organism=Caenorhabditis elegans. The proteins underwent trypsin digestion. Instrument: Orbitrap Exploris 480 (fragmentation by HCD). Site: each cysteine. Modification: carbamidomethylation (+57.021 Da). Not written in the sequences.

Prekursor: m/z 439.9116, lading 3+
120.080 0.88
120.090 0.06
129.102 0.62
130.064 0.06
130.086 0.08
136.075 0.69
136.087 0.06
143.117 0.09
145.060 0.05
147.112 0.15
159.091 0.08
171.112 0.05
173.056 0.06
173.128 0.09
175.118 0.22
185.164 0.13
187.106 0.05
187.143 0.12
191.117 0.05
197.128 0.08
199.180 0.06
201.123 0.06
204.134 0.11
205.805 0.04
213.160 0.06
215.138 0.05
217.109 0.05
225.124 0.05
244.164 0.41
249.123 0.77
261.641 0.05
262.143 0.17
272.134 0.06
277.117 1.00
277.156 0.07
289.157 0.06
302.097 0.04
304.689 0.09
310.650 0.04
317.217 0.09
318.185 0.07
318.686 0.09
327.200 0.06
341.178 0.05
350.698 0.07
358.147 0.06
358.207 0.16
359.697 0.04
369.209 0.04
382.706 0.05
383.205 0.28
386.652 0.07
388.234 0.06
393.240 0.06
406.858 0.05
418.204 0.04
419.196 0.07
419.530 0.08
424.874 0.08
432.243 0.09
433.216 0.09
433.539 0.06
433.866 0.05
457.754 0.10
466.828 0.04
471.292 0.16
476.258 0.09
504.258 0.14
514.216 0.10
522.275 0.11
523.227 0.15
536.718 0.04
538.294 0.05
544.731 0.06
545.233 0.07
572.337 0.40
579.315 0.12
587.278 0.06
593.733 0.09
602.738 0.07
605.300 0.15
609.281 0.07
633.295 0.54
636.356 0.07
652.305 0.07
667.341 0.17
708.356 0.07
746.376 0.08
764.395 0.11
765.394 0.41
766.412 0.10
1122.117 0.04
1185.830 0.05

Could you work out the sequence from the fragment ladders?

Precursor m/z 439.9116 at 3+ works out to 1316.713 Da neutral mass.

y ladder, starting at 19.018 for water plus a proton, read from the C-terminus:
y1 147.112: +128.094 = K
y2 244.164: +97.052 = P
y3 358.207: +114.043 = N
y4 471.292: +113.085 = L/I
y5 572.337: +101.045 = T
Remainder from the last y ion to MH+: 745.38 = a gap, left open

The b ions, taken from the N-terminus, build up from a proton (1.007):
b ion 433.216: +432.209 = a gap, left open
b ion 504.258: +71.042 = A
b ion 633.295: +129.037 = E
b ion 746.376: +113.081 = L/I

Reading, N- to C-terminus: <432.209>AELTLNPK (unresolved stretches are given as masses). Any L could be I.

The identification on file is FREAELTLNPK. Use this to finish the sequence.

Gap 432.209 -> FRE (432.212)
The whole peptide comes to 1316.709 Da, against 1316.713 measured.

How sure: 99%
Peak identities: 120.080 [imm(F)], 129.102 [y1-H2O], 633.295 [b5], 244.164 [y2], 572.337 [y5], 471.292 [y4], 358.207 [y3], 605.300 [a5], 147.112 [y1], 504.258 [b4], 476.258 [a4], 433.216 [b3], 130.086 [y1-NH3], 746.376 [b6], 217.109 [b3 2+], 341.178 [y3-NH3]